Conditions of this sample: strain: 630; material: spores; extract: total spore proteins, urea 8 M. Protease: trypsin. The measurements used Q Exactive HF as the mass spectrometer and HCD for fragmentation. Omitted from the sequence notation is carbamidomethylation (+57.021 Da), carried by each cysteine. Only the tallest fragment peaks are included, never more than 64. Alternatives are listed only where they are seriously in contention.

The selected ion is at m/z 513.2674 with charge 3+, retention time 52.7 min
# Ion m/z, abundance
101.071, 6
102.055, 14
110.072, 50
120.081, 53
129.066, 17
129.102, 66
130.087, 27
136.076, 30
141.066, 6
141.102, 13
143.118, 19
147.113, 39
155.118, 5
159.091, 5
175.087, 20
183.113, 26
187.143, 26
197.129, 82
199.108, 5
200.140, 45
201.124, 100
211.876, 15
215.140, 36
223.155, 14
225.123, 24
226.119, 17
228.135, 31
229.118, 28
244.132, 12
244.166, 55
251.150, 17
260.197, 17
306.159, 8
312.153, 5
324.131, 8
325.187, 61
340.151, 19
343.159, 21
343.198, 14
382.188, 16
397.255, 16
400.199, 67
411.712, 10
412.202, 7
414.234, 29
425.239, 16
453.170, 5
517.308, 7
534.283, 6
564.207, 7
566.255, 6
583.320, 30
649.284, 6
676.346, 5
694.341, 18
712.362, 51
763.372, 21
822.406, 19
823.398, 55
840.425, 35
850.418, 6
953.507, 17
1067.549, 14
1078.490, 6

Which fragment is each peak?
y1 +K at 147.113 | y2 +I at 260.197 | y3 +H at 397.255 | y5 +GE at 583.320 | y6 +E at 712.362 | y7 +Q at 840.425 | y8 +I at 953.507 | y9 +N at 1067.549 | y9(2+) at 534.283 | y1-H2O at 129.102 | y1-NH3 at 130.087 | y7-H2O at 822.406 | y7-NH3 at 823.398 | y7-H2O(2+) at 411.712 | y7-NH3(2+) at 412.202 | b2-H2O at 225.123 | b3-H2O at 340.151 | a1 at 102.055 | a2 at 215.140 | int(GEH) at 324.131 | int(DIN) at 343.159 | int(EGEH) at 453.170 | Q immonium at 101.071 | H immonium at 110.072

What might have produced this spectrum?
ELDINIQEGEHIK
Estimated confidence: almost certain

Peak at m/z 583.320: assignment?
At m/z 583.320: y5, corresponding to the last 5 residues (GEHIK), charge 1+.

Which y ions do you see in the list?
y1, y2, y3, y5, y6, y7, y8 and y9.